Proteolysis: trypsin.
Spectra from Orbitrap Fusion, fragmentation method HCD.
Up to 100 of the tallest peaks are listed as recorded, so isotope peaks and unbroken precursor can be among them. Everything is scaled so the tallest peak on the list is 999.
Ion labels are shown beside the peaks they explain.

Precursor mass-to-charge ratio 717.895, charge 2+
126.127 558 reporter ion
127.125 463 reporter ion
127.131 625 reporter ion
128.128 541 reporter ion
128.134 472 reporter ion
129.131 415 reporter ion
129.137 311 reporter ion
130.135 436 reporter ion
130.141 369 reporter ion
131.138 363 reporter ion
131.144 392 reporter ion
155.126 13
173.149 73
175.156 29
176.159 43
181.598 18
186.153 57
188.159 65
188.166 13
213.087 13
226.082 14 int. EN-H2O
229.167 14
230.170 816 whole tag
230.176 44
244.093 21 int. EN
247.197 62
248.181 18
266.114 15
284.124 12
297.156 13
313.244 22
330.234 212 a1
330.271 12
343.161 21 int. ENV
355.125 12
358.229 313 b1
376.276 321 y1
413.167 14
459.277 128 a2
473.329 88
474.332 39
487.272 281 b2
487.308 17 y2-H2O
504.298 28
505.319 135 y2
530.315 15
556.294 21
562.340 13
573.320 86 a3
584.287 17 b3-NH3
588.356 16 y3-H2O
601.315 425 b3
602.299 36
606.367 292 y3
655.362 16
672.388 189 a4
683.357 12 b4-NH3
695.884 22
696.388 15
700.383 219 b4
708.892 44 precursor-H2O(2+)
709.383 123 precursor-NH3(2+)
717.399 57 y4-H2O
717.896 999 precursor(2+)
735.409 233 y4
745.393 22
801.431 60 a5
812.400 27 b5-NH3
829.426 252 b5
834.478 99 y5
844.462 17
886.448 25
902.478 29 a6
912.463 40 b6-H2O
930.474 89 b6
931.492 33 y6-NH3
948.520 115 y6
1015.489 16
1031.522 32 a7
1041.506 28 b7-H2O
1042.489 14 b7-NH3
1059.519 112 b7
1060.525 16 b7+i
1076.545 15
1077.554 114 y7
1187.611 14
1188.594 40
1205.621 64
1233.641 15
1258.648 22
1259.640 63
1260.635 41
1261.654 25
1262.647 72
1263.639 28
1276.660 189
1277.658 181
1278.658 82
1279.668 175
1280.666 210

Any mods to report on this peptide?
The answer is yes: a TMT 6/10/11-plex tag on the N-terminus and a TMT 6/10/11-plex tag on K8.

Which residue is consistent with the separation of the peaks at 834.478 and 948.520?
The spacing comes out at 114.042. That corresponds to asparagine (N), residue mass 114.043.

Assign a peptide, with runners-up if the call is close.
[+229.1629]-QENVETEK[+229.1629]
Confidence in the match: very strong
Next best: none

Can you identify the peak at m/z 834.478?
Identity of m/z 834.478: y5 - the last 5 residues (VETEK), charge 1+.